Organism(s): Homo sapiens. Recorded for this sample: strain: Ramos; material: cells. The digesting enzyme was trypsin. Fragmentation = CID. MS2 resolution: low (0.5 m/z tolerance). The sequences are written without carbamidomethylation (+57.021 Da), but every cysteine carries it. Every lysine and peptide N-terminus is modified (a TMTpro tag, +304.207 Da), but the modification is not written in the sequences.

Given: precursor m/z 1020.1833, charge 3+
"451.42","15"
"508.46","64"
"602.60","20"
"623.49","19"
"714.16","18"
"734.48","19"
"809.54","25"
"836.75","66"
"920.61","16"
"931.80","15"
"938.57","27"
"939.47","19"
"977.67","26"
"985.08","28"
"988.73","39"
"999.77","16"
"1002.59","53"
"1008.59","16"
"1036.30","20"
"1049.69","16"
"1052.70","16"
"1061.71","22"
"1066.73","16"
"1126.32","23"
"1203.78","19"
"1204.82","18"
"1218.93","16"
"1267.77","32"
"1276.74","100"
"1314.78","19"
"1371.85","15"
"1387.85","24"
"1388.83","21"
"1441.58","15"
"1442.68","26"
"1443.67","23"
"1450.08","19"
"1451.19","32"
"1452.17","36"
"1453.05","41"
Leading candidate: unassigned
Neutral mass: 3057.528 Da